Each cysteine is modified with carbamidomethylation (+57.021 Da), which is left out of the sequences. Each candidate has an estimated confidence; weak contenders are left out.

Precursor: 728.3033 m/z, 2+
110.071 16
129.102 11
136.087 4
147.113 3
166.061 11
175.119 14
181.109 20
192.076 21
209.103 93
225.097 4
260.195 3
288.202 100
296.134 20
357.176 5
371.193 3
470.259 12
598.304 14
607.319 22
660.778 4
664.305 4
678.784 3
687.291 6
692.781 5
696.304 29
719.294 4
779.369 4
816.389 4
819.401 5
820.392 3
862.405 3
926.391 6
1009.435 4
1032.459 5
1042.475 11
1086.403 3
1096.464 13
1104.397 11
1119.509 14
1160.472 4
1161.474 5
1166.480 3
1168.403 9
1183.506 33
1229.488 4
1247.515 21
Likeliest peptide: AHSSM(ox)M(ox)GDGFDIR 0.99
Mods: oxidation on M5 and oxidation on M6 | Elemental formula: C58H90N18O22S2 | Calculated monoisotopic mass: 1454.5918 Da | Matched intensity: 74% | Cleavages seen: 8 of 12 | From protein: Phosphoglycerate kinase (A0A7M7LML8) | Organism: Nasonia vitripennis
Labelled peaks:
- 288.20: y2
- 209.10: b2
- 1183.51: y11-CH4SO
- 696.30: parent-CH4SO^2+
- 607.32: y5
- 1247.52: y11
- 181.11: a2
- 296.13: b3
- 110.07: immonium H
- 175.12: y1
- 1096.46: y10-CH4SO
- 1104.40: b11-CH4SO
- 1168.40: b11
- 926.39: y8
- 1161.47: y10 M+1
- 692.78: y12^2+
- 719.29: parent-H2O^2+
- 1009.44: y9-CH4SO
- 779.37: y7
- 1160.47: y10
- 1229.49: y11-H2O
- 225.10: int HS
- 862.41: y8-CH4SO

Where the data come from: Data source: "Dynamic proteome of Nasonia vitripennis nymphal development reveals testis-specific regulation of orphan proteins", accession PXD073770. Sample organism: Nasonia vitripennis. Proteins were subjected to digestion with trypsin. These spectra were measured on Q Exactive HF.